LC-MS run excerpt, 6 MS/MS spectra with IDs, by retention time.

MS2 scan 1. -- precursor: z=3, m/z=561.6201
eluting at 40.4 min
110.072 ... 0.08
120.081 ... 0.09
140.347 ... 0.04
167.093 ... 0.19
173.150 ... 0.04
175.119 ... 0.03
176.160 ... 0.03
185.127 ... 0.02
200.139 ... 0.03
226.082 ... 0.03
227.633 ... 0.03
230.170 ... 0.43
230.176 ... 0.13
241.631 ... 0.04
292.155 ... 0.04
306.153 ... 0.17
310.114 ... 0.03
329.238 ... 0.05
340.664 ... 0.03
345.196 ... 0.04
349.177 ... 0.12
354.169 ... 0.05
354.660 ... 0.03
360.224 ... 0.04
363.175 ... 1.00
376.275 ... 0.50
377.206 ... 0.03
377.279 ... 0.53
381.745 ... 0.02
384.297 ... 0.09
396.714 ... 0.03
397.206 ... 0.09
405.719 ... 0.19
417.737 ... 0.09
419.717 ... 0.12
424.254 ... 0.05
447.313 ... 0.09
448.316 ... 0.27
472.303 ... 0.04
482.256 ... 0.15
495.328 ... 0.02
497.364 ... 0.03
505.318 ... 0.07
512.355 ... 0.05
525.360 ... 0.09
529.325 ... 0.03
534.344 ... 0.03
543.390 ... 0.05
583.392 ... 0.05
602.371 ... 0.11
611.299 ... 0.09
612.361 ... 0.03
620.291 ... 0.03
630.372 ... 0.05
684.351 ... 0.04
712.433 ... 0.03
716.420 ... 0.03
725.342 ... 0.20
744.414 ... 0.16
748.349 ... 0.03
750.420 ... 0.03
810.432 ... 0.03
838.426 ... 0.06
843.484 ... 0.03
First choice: [+229.1629]-M[+15.9949]ENQAFDPEK[+229.1629] (0.90)
Modifications: a TMT 6/10/11-plex tag on the N-terminus, oxidation on M1 and a TMT 6/10/11-plex tag on K10
Monoisotopic mass: 1681.8387 Da
Cleavages seen: 6 of 9
Species: Homo sapiens
Ion assignments:
110.072 ... 0.08 "unknown"
120.081 ... 0.09 "immonium F"
140.347 ... 0.04 "unknown"
167.093 ... 0.19 "unknown"
173.150 ... 0.04 "unknown"
175.119 ... 0.03 "unknown"
176.160 ... 0.03 "unknown"
185.127 ... 0.02 "unknown"
200.139 ... 0.03 "unknown"
226.082 ... 0.03 "unknown"
227.633 ... 0.03 "unknown"
230.170 ... 0.43 "intact tag"
230.176 ... 0.13 "unknown"
241.631 ... 0.04 "unknown"
292.155 ... 0.04 "unknown"
306.153 ... 0.17 "unknown"
310.114 ... 0.03 "unknown"
329.238 ... 0.05 "unknown"
340.664 ... 0.03 "unknown"
345.196 ... 0.04 "unknown"
349.177 ... 0.12 "unknown"
354.169 ... 0.05 "unknown"
354.660 ... 0.03 "unknown"
360.224 ... 0.04 "unknown"
363.175 ... 1.00 "unknown"
376.275 ... 0.50 "y1"
377.206 ... 0.03 "b1"
377.279 ... 0.53 "unknown"
381.745 ... 0.02 "unknown"
384.297 ... 0.09 "unknown"
396.714 ... 0.03 "unknown"
397.206 ... 0.09 "unknown"
405.719 ... 0.19 "unknown"
417.737 ... 0.09 "unknown"
419.717 ... 0.12 "unknown"
424.254 ... 0.05 "unknown"
447.313 ... 0.09 "unknown"
448.316 ... 0.27 "unknown"
472.303 ... 0.04 "unknown"
482.256 ... 0.15 "unknown"
495.328 ... 0.02 "unknown"
497.364 ... 0.03 "unknown"
505.318 ... 0.07 "y2"
512.355 ... 0.05 "unknown"
525.360 ... 0.09 "unknown"
529.325 ... 0.03 "unknown"
534.344 ... 0.03 "unknown"
543.390 ... 0.05 "unknown"
583.392 ... 0.05 "unknown"
602.371 ... 0.11 "y3"
611.299 ... 0.09 "unknown"
612.361 ... 0.03 "unknown"
620.291 ... 0.03 "b3"
630.372 ... 0.05 "unknown"
684.351 ... 0.04 "b4-CH4SO"
712.433 ... 0.03 "unknown"
716.420 ... 0.03 "unknown"
725.342 ... 0.20 "unknown"
744.414 ... 0.16 "unknown"
748.349 ... 0.03 "b4"
750.420 ... 0.03 "unknown"
810.432 ... 0.03 "unknown"
838.426 ... 0.06 "unknown"
843.484 ... 0.03 "unknown"

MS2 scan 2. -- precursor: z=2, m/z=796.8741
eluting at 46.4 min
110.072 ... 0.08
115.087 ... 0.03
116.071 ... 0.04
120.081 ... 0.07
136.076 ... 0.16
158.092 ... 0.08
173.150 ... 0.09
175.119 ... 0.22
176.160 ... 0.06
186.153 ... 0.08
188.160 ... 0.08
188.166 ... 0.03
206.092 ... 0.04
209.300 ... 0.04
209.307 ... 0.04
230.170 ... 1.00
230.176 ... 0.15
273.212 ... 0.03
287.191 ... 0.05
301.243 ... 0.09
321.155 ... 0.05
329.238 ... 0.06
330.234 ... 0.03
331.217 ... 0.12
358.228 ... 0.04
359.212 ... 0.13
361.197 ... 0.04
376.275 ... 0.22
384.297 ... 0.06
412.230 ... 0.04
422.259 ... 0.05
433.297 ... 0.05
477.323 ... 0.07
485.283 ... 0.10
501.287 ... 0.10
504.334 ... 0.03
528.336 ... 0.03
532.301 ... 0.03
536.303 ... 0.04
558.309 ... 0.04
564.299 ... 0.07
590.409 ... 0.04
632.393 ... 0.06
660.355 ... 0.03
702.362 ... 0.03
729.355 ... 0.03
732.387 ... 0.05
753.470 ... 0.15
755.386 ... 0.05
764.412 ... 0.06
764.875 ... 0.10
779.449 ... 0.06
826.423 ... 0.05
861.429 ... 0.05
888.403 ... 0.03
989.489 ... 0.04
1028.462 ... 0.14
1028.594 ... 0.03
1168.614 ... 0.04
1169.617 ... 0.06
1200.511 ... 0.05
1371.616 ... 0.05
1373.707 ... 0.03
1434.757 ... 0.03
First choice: [+229.1629]-VGDGM[+15.9949]NAYMAYR (0.85) or something else (0.15)
Modifications: a TMT 6/10/11-plex tag on the N-terminus and oxidation on M5
Monoisotopic mass: 1591.7326 Da
Cleavages seen: 5 of 11
Species: Homo sapiens
Ion assignments:
110.072 ... 0.08 "unknown"
115.087 ... 0.03 "unknown"
116.071 ... 0.04 "unknown"
120.081 ... 0.07 "unknown"
136.076 ... 0.16 "immonium Y"
158.092 ... 0.08 "y1-NH3"
173.150 ... 0.09 "unknown"
175.119 ... 0.22 "y1"
176.160 ... 0.06 "unknown"
186.153 ... 0.08 "unknown"
188.160 ... 0.08 "unknown"
188.166 ... 0.03 "unknown"
206.092 ... 0.04 "unknown"
209.300 ... 0.04 "unknown"
209.307 ... 0.04 "unknown"
230.170 ... 1.00 "intact tag"
230.176 ... 0.15 "unknown"
273.212 ... 0.03 "unknown"
287.191 ... 0.05 "unknown"
301.243 ... 0.09 "a1"
321.155 ... 0.05 "y2-NH3"
329.238 ... 0.06 "b1"
330.234 ... 0.03 "unknown"
331.217 ... 0.12 "unknown"
358.228 ... 0.04 "unknown"
359.212 ... 0.13 "unknown"
361.197 ... 0.04 "unknown"
376.275 ... 0.22 "unknown"
384.297 ... 0.06 "unknown"
412.230 ... 0.04 "unknown"
422.259 ... 0.05 "unknown"
433.297 ... 0.05 "unknown"
477.323 ... 0.07 "unknown"
485.283 ... 0.10 "unknown"
501.287 ... 0.10 "b3"
504.334 ... 0.03 "unknown"
528.336 ... 0.03 "unknown"
532.301 ... 0.03 "unknown"
536.303 ... 0.04 "unknown"
558.309 ... 0.04 "b4"
564.299 ... 0.07 "unknown"
590.409 ... 0.04 "unknown"
632.393 ... 0.06 "unknown"
660.355 ... 0.03 "unknown"
702.362 ... 0.03 "unknown"
729.355 ... 0.03 "unknown"
732.387 ... 0.05 "unknown"
753.470 ... 0.15 "unknown"
755.386 ... 0.05 "b6-CH4SO"
764.412 ... 0.06 "unknown"
764.875 ... 0.10 "precursor-CH4SO 2+"
779.449 ... 0.06 "unknown"
826.423 ... 0.05 "b7-CH4SO"
861.429 ... 0.05 "unknown"
888.403 ... 0.03 "y7"
989.489 ... 0.04 "b8-CH4SO"
1028.462 ... 0.14 "y9-CH4SO"
1028.594 ... 0.03 "unknown"
1168.614 ... 0.04 "unknown"
1169.617 ... 0.06 "unknown"
1200.511 ... 0.05 "y11-CH4SO"
1371.616 ... 0.05 "unknown"
1373.707 ... 0.03 "unknown"
1434.757 ... 0.03 "unknown"

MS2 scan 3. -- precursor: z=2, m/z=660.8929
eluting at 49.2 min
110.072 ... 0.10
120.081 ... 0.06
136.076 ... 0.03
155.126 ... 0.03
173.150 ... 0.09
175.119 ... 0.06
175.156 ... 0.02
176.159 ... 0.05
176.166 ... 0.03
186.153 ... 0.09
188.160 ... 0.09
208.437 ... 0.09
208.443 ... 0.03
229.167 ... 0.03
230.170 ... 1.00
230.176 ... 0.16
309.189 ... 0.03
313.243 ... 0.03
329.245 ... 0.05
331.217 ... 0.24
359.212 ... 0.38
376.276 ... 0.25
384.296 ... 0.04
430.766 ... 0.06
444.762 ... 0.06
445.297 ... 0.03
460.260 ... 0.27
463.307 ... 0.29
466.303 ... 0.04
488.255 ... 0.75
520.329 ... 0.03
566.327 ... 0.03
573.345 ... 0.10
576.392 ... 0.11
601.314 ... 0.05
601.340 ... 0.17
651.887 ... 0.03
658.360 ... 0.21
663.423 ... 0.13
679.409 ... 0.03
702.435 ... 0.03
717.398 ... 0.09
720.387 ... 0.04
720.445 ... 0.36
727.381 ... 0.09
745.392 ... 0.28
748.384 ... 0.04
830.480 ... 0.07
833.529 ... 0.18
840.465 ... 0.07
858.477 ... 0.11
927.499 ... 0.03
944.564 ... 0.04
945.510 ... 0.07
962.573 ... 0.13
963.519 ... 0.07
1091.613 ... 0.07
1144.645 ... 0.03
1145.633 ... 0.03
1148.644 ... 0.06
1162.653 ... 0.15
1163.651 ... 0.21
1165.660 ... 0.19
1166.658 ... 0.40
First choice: [+229.1629]-EEIGSLSK[+229.1629] (0.99)
Modifications: a TMT 6/10/11-plex tag on the N-terminus and a TMT 6/10/11-plex tag on K8
Monoisotopic mass: 1319.7702 Da
Cleavages seen: 7 of 7
Species: Homo sapiens
Ion assignments:
110.072 ... 0.10 "unknown"
120.081 ... 0.06 "unknown"
136.076 ... 0.03 "unknown"
155.126 ... 0.03 "unknown"
173.150 ... 0.09 "unknown"
175.119 ... 0.06 "unknown"
175.156 ... 0.02 "unknown"
176.159 ... 0.05 "unknown"
176.166 ... 0.03 "unknown"
186.153 ... 0.09 "unknown"
188.160 ... 0.09 "unknown"
208.437 ... 0.09 "unknown"
208.443 ... 0.03 "unknown"
229.167 ... 0.03 "unknown"
230.170 ... 1.00 "intact tag"
230.176 ... 0.16 "unknown"
309.189 ... 0.03 "unknown"
313.243 ... 0.03 "unknown"
329.245 ... 0.05 "unknown"
331.217 ... 0.24 "a1"
359.212 ... 0.38 "b1"
376.276 ... 0.25 "y1"
384.296 ... 0.04 "unknown"
430.766 ... 0.06 "unknown"
444.762 ... 0.06 "unknown"
445.297 ... 0.03 "y2-H2O"
460.260 ... 0.27 "a2"
463.307 ... 0.29 "y2"
466.303 ... 0.04 "unknown"
488.255 ... 0.75 "b2"
520.329 ... 0.03 "unknown"
566.327 ... 0.03 "unknown"
573.345 ... 0.10 "a3"
576.392 ... 0.11 "y3"
601.314 ... 0.05 "unknown"
601.340 ... 0.17 "b3"
651.887 ... 0.03 "precursor-H2O 2+"
658.360 ... 0.21 "b4"
663.423 ... 0.13 "y4"
679.409 ... 0.03 "unknown"
702.435 ... 0.03 "y5-H2O"
717.398 ... 0.09 "a5"
720.387 ... 0.04 "unknown"
720.445 ... 0.36 "y5"
727.381 ... 0.09 "b5-H2O"
745.392 ... 0.28 "b5"
748.384 ... 0.04 "unknown"
830.480 ... 0.07 "a6"
833.529 ... 0.18 "y6"
840.465 ... 0.07 "b6-H2O"
858.477 ... 0.11 "b6"
927.499 ... 0.03 "b7-H2O"
944.564 ... 0.04 "y7-H2O"
945.510 ... 0.07 "b7"
962.573 ... 0.13 "y7"
963.519 ... 0.07 "unknown"
1091.613 ... 0.07 "unknown"
1144.645 ... 0.03 "unknown"
1145.633 ... 0.03 "unknown"
1148.644 ... 0.06 "unknown"
1162.653 ... 0.15 "unknown"
1163.651 ... 0.21 "unknown"
1165.660 ... 0.19 "unknown"
1166.658 ... 0.40 "unknown"

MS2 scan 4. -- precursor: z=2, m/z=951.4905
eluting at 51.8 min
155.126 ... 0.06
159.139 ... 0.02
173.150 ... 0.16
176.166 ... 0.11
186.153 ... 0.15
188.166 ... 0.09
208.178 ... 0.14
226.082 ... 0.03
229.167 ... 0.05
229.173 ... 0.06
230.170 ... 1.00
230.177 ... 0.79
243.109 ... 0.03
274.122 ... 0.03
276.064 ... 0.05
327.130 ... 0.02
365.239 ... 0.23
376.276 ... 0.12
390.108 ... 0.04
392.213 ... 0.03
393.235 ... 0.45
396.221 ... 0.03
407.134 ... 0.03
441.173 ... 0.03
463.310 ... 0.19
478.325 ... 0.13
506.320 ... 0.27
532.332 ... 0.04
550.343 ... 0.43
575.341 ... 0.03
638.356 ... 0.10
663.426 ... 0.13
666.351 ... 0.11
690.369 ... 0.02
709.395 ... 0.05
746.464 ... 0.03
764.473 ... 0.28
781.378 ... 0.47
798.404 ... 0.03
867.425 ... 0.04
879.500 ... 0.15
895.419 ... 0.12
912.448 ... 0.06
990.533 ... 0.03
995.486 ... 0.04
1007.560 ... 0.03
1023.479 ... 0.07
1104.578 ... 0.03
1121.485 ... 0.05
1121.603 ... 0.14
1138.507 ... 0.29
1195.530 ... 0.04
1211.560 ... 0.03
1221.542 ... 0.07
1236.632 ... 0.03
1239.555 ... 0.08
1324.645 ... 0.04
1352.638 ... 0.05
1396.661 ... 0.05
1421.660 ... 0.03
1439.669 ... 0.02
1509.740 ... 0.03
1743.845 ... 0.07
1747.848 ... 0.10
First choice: [+229.1629]-YIC[+57.0215]DNQDTISSK[+229.1629] (0.99)
Modifications: a TMT 6/10/11-plex tag on the N-terminus, carbamidomethylation on C3 and a TMT 6/10/11-plex tag on K12
Monoisotopic mass: 1900.9606 Da
Cleavages seen: 11 of 11
Species: Bos taurus
Ion assignments:
155.126 ... 0.06 "unknown"
159.139 ... 0.02 "unknown"
173.150 ... 0.16 "unknown"
176.166 ... 0.11 "unknown"
186.153 ... 0.15 "unknown"
188.166 ... 0.09 "unknown"
208.178 ... 0.14 "unknown"
226.082 ... 0.03 "unknown"
229.167 ... 0.05 "unknown"
229.173 ... 0.06 "unknown"
230.170 ... 1.00 "intact tag"
230.177 ... 0.79 "unknown"
243.109 ... 0.03 "int NQ"
274.122 ... 0.03 "int IC[+57.0215]"
276.064 ... 0.05 "int C[+57.0215]D"
327.130 ... 0.02 "unknown"
365.239 ... 0.23 "a1"
376.276 ... 0.12 "y1"
390.108 ... 0.04 "int C[+57.0215]DN"
392.213 ... 0.03 "unknown"
393.235 ... 0.45 "b1"
396.221 ... 0.03 "unknown"
407.134 ... 0.03 "unknown"
441.173 ... 0.03 "unknown"
463.310 ... 0.19 "y2"
478.325 ... 0.13 "a2"
506.320 ... 0.27 "b2"
532.332 ... 0.04 "y3-H2O"
550.343 ... 0.43 "y3"
575.341 ... 0.03 "unknown"
638.356 ... 0.10 "a3"
663.426 ... 0.13 "y4"
666.351 ... 0.11 "b3"
690.369 ... 0.02 "unknown"
709.395 ... 0.05 "unknown"
746.464 ... 0.03 "y5-H2O"
764.473 ... 0.28 "y5"
781.378 ... 0.47 "b4"
798.404 ... 0.03 "unknown"
867.425 ... 0.04 "a5"
879.500 ... 0.15 "y6"
895.419 ... 0.12 "b5"
912.448 ... 0.06 "unknown"
990.533 ... 0.03 "y7-NH3"
995.486 ... 0.04 "a6"
1007.560 ... 0.03 "y7"
1023.479 ... 0.07 "b6"
1104.578 ... 0.03 "y8-NH3"
1121.485 ... 0.05 "b7-NH3"
1121.603 ... 0.14 "y8"
1138.507 ... 0.29 "b7"
1195.530 ... 0.04 "unknown"
1211.560 ... 0.03 "a8"
1221.542 ... 0.07 "b8-H2O"
1236.632 ... 0.03 "y9"
1239.555 ... 0.08 "b8"
1324.645 ... 0.04 "a9"
1352.638 ... 0.05 "b9"
1396.661 ... 0.05 "y10"
1421.660 ... 0.03 "b10-H2O"
1439.669 ... 0.02 "b10"
1509.740 ... 0.03 "y11"
1743.845 ... 0.07 "unknown"
1747.848 ... 0.10 "unknown"

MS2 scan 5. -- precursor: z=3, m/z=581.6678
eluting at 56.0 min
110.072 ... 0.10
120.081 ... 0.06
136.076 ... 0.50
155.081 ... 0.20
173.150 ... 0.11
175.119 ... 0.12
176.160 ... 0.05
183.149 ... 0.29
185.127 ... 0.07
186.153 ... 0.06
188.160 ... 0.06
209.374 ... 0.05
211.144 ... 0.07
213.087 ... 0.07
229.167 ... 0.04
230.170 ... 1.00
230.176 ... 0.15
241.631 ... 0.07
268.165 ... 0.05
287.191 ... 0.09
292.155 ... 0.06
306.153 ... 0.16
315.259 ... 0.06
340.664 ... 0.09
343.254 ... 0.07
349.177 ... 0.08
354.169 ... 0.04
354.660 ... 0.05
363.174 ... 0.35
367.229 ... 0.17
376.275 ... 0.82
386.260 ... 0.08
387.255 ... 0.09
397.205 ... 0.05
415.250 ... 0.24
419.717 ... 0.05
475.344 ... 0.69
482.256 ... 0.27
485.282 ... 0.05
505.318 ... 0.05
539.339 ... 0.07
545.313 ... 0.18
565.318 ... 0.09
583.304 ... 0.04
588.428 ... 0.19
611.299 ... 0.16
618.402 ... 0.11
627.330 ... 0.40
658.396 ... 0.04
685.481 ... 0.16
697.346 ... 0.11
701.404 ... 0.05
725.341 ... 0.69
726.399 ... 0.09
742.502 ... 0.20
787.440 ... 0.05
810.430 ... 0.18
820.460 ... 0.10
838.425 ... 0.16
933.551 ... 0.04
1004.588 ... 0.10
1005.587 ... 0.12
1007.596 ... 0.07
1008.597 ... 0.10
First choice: [+229.1629]-HDENLYGPIVK[+229.1629] (0.99)
Modifications: a TMT 6/10/11-plex tag on the N-terminus and a TMT 6/10/11-plex tag on K11
Monoisotopic mass: 1741.9769 Da
Cleavages seen: 10 of 10
Species: Homo sapiens
Ion assignments:
110.072 ... 0.10 "immonium H"
120.081 ... 0.06 "unknown"
136.076 ... 0.50 "immonium Y"
155.081 ... 0.20 "int GP"
173.150 ... 0.11 "unknown"
175.119 ... 0.12 "unknown"
176.160 ... 0.05 "unknown"
183.149 ... 0.29 "int PI-CO"
185.127 ... 0.07 "unknown"
186.153 ... 0.06 "unknown"
188.160 ... 0.06 "unknown"
209.374 ... 0.05 "unknown"
211.144 ... 0.07 "int PI"
213.087 ... 0.07 "unknown"
229.167 ... 0.04 "unknown"
230.170 ... 1.00 "intact tag"
230.176 ... 0.15 "unknown"
241.631 ... 0.07 "b2 2+"
268.165 ... 0.05 "int GPI"
287.191 ... 0.09 "unknown"
292.155 ... 0.06 "unknown"
306.153 ... 0.16 "b3 2+"
315.259 ... 0.06 "unknown"
340.664 ... 0.09 "unknown"
343.254 ... 0.07 "unknown"
349.177 ... 0.08 "unknown"
354.169 ... 0.04 "b4-H2O 2+"
354.660 ... 0.05 "b4-NH3 2+"
363.174 ... 0.35 "b4 2+"
367.229 ... 0.17 "b1"
376.275 ... 0.82 "y1"
386.260 ... 0.08 "unknown"
387.255 ... 0.09 "unknown"
397.205 ... 0.05 "unknown"
415.250 ... 0.24 "unknown"
419.717 ... 0.05 "b5 2+"
475.344 ... 0.69 "y2"
482.256 ... 0.27 "b2"
485.282 ... 0.05 "unknown"
505.318 ... 0.05 "unknown"
539.339 ... 0.07 "unknown"
545.313 ... 0.18 "unknown"
565.318 ... 0.09 "unknown"
583.304 ... 0.04 "a3"
588.428 ... 0.19 "y3"
611.299 ... 0.16 "b3"
618.402 ... 0.11 "unknown"
627.330 ... 0.40 "unknown"
658.396 ... 0.04 "unknown"
685.481 ... 0.16 "y4"
697.346 ... 0.11 "a4"
701.404 ... 0.05 "unknown"
725.341 ... 0.69 "b4"
726.399 ... 0.09 "unknown"
742.502 ... 0.20 "y5"
787.440 ... 0.05 "unknown"
810.430 ... 0.18 "a5"
820.460 ... 0.10 "unknown"
838.425 ... 0.16 "b5"
933.551 ... 0.04 "unknown"
1004.588 ... 0.10 "unknown"
1005.587 ... 0.12 "unknown"
1007.596 ... 0.07 "unknown"
1008.597 ... 0.10 "unknown"

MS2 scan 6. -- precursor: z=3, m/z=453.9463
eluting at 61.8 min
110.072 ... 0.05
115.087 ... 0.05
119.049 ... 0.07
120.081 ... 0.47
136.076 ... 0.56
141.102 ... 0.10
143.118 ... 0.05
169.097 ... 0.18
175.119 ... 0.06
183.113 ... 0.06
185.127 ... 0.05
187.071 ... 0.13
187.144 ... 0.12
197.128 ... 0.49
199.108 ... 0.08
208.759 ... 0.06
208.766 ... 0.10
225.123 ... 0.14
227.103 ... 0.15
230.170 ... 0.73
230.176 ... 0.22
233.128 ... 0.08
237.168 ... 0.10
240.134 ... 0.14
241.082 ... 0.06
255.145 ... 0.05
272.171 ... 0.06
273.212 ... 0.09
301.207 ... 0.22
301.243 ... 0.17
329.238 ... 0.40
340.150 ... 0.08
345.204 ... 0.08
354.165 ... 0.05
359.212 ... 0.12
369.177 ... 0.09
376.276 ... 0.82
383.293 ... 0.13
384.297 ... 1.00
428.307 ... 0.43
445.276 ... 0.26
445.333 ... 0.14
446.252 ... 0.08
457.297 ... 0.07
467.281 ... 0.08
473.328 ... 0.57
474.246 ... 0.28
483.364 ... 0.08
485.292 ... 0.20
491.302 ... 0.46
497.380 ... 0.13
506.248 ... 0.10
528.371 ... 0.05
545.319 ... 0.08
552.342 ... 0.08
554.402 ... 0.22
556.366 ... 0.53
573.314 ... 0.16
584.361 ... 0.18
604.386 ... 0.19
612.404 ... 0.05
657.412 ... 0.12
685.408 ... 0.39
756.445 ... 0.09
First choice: [+229.1629]-VVQEALDK[+229.1629] (0.99)
Modifications: a TMT 6/10/11-plex tag on the N-terminus and a TMT 6/10/11-plex tag on K8
Monoisotopic mass: 1358.8175 Da
Cleavages seen: 7 of 7
Ion assignments:
110.072 ... 0.05 "unknown"
115.087 ... 0.05 "unknown"
119.049 ... 0.07 "unknown"
120.081 ... 0.47 "unknown"
136.076 ... 0.56 "unknown"
141.102 ... 0.10 "unknown"
143.118 ... 0.05 "unknown"
169.097 ... 0.18 "unknown"
175.119 ... 0.06 "unknown"
183.113 ... 0.06 "unknown"
185.127 ... 0.05 "unknown"
187.071 ... 0.13 "unknown"
187.144 ... 0.12 "unknown"
197.128 ... 0.49 "unknown"
199.108 ... 0.08 "unknown"
208.759 ... 0.06 "unknown"
208.766 ... 0.10 "unknown"
225.123 ... 0.14 "unknown"
227.103 ... 0.15 "unknown"
230.170 ... 0.73 "intact tag"
230.176 ... 0.22 "unknown"
233.128 ... 0.08 "unknown"
237.168 ... 0.10 "unknown"
240.134 ... 0.14 "unknown"
241.082 ... 0.06 "unknown"
255.145 ... 0.05 "unknown"
272.171 ... 0.06 "unknown"
273.212 ... 0.09 "unknown"
301.207 ... 0.22 "unknown"
301.243 ... 0.17 "a1"
329.238 ... 0.40 "b1"
340.150 ... 0.08 "unknown"
345.204 ... 0.08 "unknown"
354.165 ... 0.05 "unknown"
359.212 ... 0.12 "unknown"
369.177 ... 0.09 "unknown"
376.276 ... 0.82 "y1"
383.293 ... 0.13 "unknown"
384.297 ... 1.00 "unknown"
428.307 ... 0.43 "b2"
445.276 ... 0.26 "unknown"
445.333 ... 0.14 "unknown"
446.252 ... 0.08 "unknown"
457.297 ... 0.07 "unknown"
467.281 ... 0.08 "unknown"
473.328 ... 0.57 "unknown"
474.246 ... 0.28 "unknown"
483.364 ... 0.08 "unknown"
485.292 ... 0.20 "unknown"
491.302 ... 0.46 "y2"
497.380 ... 0.13 "unknown"
506.248 ... 0.10 "unknown"
528.371 ... 0.05 "a3"
545.319 ... 0.08 "unknown"
552.342 ... 0.08 "unknown"
554.402 ... 0.22 "unknown"
556.366 ... 0.53 "b3"
573.314 ... 0.16 "unknown"
584.361 ... 0.18 "unknown"
604.386 ... 0.19 "y3"
612.404 ... 0.05 "unknown"
657.412 ... 0.12 "y4-H2O"
685.408 ... 0.39 "b4"
756.445 ... 0.09 "b5"

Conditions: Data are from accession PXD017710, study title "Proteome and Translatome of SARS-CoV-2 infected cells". Derived from Homo sapiens. Digest: trypsin. Acquired on Q Exactive HF with HCD.